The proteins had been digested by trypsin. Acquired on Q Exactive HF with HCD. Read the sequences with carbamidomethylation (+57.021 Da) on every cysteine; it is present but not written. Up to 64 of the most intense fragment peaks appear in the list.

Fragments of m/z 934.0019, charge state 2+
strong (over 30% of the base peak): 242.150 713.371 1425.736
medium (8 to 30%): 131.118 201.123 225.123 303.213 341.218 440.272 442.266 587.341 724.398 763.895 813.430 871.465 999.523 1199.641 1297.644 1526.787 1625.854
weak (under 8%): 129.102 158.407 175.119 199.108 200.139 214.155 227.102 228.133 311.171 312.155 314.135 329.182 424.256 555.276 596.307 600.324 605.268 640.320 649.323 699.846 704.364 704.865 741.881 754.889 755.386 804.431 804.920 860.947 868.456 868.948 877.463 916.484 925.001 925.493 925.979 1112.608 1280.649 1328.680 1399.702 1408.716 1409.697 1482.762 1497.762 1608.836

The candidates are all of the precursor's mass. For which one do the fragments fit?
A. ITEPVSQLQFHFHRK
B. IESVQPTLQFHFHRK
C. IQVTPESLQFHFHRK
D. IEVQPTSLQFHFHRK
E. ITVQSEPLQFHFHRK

Chosen: C (IQVTPESLQFHFHRK). Matches (b and y ions) = 11 for A, 11 for B, 23 for C, 13 for D and 14 for E.

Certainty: 99%
Peak assignments:
129.102,y1-H2O
199.108,int(TP)
200.139,int(QV-CO)
201.123,int(VT)
214.155,a2
225.123,b2-NH3
227.102,int(PE)
228.133,int(QV)
242.150,b2
303.213,y2
311.171,int(QVT-H2O)
314.135,int(PES)
329.182,int(QVT)
341.218,b3
424.256,b4-H2O
440.272,y3
442.266,b4
555.276,int(PESLQ)
587.341,y4
600.324,y9 2+
704.364,y11-H2O 2+
704.865,y11-NH3 2+
713.371,y11 2+
724.398,y5
754.889,y12-H2O 2+
755.386,b7
763.895,y12 2+
804.431,y13-H2O 2+
804.920,y13-NH3 2+
813.430,y13 2+
860.947,b14 2+
868.456,y14-H2O 2+
868.948,y14-NH3 2+
871.465,y6
877.463,y14 2+
925.001,prec-H2O 2+
925.493,prec-NH3 2+
999.523,y7
1112.608,y8
1199.641,y9
1280.649,b11
1328.680,y10
1408.716,y11-NH3
1425.736,y11
1526.787,y12
1608.836,y13-NH3
1625.854,y13